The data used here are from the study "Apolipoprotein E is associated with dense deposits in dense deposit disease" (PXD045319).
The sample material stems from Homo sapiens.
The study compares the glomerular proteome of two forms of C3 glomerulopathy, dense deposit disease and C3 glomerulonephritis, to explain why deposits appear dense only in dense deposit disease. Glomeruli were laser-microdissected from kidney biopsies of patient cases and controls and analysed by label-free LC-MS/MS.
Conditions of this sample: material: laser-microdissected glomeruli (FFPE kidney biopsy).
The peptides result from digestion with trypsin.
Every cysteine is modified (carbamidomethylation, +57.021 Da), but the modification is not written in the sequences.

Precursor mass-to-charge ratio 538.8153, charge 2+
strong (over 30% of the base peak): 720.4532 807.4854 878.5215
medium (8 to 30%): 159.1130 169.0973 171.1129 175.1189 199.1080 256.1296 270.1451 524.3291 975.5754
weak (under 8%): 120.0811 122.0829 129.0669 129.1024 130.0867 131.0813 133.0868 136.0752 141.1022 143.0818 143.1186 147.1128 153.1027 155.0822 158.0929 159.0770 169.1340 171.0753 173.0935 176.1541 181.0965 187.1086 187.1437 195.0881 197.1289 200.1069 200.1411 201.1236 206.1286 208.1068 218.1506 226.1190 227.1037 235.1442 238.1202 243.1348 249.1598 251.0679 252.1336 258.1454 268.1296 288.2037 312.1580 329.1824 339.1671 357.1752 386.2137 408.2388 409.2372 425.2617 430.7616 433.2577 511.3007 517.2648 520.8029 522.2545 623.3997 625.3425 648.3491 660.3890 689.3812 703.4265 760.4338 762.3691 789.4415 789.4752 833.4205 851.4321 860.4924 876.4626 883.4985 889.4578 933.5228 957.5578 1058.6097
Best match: TPASPVVHIR
Confidence: very high
Theoretical neutral mass: 1075.6138 Da
Precursor error: +2.1 ppm
Share of listed intensity explained: 73%
Bond coverage: 9 of 9
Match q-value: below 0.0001
Source protein: Heterogeneous nuclear ribonucleoprotein L (HNRNPL, P14866)
Position in protein: 98-107
Taxon: Homo sapiens
Peak labels:
- 175.1189: y1
- 288.2037: y2
- 425.2617: y3
- 524.3291: y4
- 623.3997: y5
- 720.4532: y6
- 807.4854: y7
- 878.5215: y8
- 975.5754: y9
- 199.1080: b2
- 270.1451: b3
- 357.1752: b4
- 158.0929: y1-NH3
- 408.2388: y3-NH3
- 703.4265: y6-NH3
- 789.4752: y7-H2O
- 430.7616: y8-H2O++
- 957.5578: y9-H2O
- 181.0965: b2-H2O
- 252.1336: b3-H2O
- 339.1671: b4-H2O
- 386.2137: b8-H2O++
- 171.1129: a2
- 329.1824: a4
- 131.0813: AS-CO internal
- 141.1022: PA-CO internal
- 159.0770: AS internal
- 169.0973: PA internal
- 169.1340: PV-CO internal
- 197.1289: PV internal
- 238.1202: PAS-H2O internal
- 256.1296: PAS internal
- 433.2577: PVVH internal